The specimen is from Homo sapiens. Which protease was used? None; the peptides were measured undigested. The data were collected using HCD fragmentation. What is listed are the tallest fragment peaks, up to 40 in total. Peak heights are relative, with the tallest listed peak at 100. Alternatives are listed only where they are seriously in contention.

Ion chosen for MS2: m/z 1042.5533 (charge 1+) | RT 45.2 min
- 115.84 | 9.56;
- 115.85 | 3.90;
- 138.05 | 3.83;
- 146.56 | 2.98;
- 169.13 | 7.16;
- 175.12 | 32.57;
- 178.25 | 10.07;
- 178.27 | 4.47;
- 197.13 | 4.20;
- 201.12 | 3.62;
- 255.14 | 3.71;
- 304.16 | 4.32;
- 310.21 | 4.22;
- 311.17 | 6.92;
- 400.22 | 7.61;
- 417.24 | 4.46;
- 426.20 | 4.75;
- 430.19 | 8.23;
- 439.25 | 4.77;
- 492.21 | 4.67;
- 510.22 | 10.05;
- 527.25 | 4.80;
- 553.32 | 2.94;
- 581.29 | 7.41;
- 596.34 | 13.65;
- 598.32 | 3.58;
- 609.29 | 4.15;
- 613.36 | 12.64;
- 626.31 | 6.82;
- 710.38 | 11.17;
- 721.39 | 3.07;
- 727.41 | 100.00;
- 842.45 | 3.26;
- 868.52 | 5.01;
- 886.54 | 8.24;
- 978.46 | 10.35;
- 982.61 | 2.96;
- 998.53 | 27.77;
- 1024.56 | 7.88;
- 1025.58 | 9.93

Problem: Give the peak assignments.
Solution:
- int. PV-CO, 169.13
- y1, 175.12
- int. PV, 197.13
- b2, 201.12
- y2, 304.16
- int. PVL, 310.21
- int. NPV, 311.17
- y3, 417.24
- int. VDNP, 426.20
- b4, 430.19
- int. PVLE, 439.25
- b5-NH3, 510.22
- b5, 527.25
- y5-NH3, 596.34
- a6, 598.32
- b6-NH3, 609.29
- y5, 613.36
- b6, 626.31
- y6-NH3, 710.38
- b7-H2O, 721.39
- y6, 727.41

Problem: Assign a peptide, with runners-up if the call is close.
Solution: TVDNPVLER
Reliability: 99%